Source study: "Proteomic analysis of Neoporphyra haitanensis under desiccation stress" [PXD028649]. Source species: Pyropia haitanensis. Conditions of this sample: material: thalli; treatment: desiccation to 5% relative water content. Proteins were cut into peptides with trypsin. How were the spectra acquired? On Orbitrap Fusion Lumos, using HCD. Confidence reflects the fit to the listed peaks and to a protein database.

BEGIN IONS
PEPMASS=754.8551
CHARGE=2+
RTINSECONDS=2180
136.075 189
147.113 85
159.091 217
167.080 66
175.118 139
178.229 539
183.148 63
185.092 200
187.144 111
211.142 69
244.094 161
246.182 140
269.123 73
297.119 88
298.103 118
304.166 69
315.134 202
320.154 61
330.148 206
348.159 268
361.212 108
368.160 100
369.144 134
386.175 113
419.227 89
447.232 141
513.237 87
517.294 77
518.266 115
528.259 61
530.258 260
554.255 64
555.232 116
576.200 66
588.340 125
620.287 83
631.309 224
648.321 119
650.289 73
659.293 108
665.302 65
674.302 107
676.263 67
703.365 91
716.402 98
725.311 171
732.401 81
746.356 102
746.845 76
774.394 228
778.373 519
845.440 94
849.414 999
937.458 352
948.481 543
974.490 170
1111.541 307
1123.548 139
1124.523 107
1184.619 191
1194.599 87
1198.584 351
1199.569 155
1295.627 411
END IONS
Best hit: QDAAWYADAGVDVK 0.99
Modifications: none; Molecular formula: C67H97N17O23; Theoretical neutral mass: 1507.6943 Da; Precursor mass error: +0.9 ppm; Matched intensity: 26%; Bond coverage: 11 of 13; Source protein: Uncharacterized protein (I4F81_001982, A0ACC3BPG3); Residues the ladder does not order: Q1-D2, G10-V11
Explained peaks: 147.113 is y1, 246.182 is y2, 361.212 is y3, 517.294 is y5, 588.340 is y6, 703.365 is y7, 774.394 is y8, 937.458 is y9, 1123.548 is y10, 1194.599 is y11, 244.094 is b2, 315.134 is b3, 386.175 is b4, 297.119 is b3-H2O, 298.103 is b3-NH3, 368.160 is b4-H2O, 369.144 is b4-NH3, 746.356 is parent-NH3²⁺, 136.075 is imm(Y), 159.091 is imm(W)
Probable co-eluting peptide: ITPSYVAFTPEER, charge 2, m/z 755.38; its peaks: 175.118 is y1, 530.258 is y4, 631.309 is y5, 778.373 is y6, 849.414 is y7, 948.481 is y8, 1111.541 is y9, 1198.584 is y10, 1295.627 is y11